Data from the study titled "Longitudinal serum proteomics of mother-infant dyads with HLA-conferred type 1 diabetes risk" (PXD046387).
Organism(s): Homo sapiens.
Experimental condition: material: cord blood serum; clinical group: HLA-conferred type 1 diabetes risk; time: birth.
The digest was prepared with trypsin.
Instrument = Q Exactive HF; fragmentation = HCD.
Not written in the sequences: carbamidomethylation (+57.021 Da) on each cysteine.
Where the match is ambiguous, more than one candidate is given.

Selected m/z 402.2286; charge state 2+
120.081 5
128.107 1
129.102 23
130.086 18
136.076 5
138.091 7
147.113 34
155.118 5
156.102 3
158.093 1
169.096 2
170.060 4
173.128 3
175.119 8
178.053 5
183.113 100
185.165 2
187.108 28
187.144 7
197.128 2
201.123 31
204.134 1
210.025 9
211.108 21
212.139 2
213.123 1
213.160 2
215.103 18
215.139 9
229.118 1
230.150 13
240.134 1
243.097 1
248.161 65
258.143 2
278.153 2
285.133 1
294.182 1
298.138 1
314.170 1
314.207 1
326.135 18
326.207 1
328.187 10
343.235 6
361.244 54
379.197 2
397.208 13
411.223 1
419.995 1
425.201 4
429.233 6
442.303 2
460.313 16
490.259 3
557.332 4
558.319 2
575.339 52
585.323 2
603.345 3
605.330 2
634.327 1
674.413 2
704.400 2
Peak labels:
129.102: y1-H2O
130.086: y1-NH3
147.113: y1
185.165: internal VL-CO
187.108: internal VD-CO
187.144: internal LT-CO
197.128: internal LT-H2O
201.123: a2
211.108: b2-H2O
213.160: internal VL
215.103: internal VD
215.139: internal LT
229.118: b2
230.150: y2-H2O
248.161: y2
314.170: internal VDV
314.207: internal VLT
326.135: b3-H2O
328.187: internal DVL
343.235: y3-H2O
361.244: y3
425.201: b4-H2O
429.233: internal DVLT
442.303: y4-H2O
460.313: y4
557.332: y5-H2O
558.319: y5-NH3
575.339: y5
674.413: y6
Best match: EVDVLTK
How sure: high
Modifications: none | Monoisotopic mass: 802.4436 Da | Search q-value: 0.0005 | Protein: Apolipoprotein B-100 (APOB, P04114) | Residues: 3793-3799 | Stretches of unproven order: none